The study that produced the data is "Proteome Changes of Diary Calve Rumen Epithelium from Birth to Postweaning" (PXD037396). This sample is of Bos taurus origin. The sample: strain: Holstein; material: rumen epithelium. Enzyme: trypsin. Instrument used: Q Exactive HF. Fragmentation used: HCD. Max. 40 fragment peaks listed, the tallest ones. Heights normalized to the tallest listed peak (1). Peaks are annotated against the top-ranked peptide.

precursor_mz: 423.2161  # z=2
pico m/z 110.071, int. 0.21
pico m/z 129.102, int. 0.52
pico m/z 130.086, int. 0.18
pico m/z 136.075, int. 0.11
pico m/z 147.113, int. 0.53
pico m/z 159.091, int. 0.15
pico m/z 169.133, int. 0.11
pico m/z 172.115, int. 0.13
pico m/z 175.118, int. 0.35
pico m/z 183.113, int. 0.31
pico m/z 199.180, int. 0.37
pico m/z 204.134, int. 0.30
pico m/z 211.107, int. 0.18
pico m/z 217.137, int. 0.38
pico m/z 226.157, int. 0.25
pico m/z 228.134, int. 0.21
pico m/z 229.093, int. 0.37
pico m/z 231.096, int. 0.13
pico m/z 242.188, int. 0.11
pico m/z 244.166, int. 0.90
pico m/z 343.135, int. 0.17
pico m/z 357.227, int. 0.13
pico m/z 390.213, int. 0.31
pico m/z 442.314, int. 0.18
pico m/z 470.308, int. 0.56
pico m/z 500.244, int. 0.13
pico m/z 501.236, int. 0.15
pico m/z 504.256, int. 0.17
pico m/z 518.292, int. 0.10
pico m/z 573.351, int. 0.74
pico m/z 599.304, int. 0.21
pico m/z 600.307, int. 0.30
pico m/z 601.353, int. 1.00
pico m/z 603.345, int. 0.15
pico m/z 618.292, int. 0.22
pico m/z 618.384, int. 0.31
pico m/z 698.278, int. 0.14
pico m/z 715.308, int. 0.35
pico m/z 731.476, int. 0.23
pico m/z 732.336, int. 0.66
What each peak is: y(1) at 147.11 | y(2) at 204.13 | y(3) at 390.21 | y(4) at 504.26 | y(5) at 618.29 | y(6) at 732.34 | b(2) at 228.13 | y(1)-18 at 129.10 | y(1)-17 at 130.09 | y(6)-17 at 715.31 | b(2)-17 at 211.11 | internal NNN at 343.14 | immonium W at 159.09
Potential peptides:
1) LNNNWGK (very high, 99%)
Modified residues: none
Formula: C37H56N12O11
Mass error: -1.8 ppm
Explained intensity: 33%
Backbone bonds with an ion: 6 of 6
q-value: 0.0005
From protein: Galectin (LGALS3, A6QLZ0)
Location: 192-198
Observed mass: 844.418 Da